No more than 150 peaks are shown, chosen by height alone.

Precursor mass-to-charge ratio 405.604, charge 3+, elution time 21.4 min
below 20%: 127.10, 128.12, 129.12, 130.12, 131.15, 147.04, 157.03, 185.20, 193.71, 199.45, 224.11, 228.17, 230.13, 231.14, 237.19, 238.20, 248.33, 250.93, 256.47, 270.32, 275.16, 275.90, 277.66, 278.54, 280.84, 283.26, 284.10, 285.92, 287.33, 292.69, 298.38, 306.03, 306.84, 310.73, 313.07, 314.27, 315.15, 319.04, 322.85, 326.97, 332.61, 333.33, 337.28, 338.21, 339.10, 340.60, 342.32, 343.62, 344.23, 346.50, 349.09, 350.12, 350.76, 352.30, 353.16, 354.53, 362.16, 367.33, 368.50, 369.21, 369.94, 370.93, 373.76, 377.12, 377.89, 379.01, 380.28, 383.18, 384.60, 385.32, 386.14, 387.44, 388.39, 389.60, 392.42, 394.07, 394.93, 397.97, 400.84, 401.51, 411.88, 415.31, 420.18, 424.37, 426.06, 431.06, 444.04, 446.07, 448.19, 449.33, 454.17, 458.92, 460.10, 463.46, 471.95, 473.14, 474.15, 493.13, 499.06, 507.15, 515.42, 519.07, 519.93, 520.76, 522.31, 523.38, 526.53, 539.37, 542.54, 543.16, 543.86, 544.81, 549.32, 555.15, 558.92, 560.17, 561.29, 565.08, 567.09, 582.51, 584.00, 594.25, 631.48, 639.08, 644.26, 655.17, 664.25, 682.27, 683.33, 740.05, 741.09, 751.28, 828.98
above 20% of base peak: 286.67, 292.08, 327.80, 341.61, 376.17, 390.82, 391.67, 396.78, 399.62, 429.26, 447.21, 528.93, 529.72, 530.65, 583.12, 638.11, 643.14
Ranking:
* (+229.16)-RPTALAK(+229.16) (confidence 0.80)
Observed mass: 1213.790 Da
Peaks accounted for:
376.17 y1
447.21 y2
560.17 y3
386.14 b1
384.60 b5²⁺
420.18 b6²⁺
429.26 y2-H2O
399.62 precursor-H2O³⁺
377.12 y1 isotope
448.19 y2 isotope
561.29 y3 isotope

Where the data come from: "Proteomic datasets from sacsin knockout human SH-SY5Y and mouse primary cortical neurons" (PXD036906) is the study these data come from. The sample was taken from Mus musculus. Protein digestion was performed with trypsin. The fragmentation method was CID. Fragment m/z values are accurate only to about 0.5.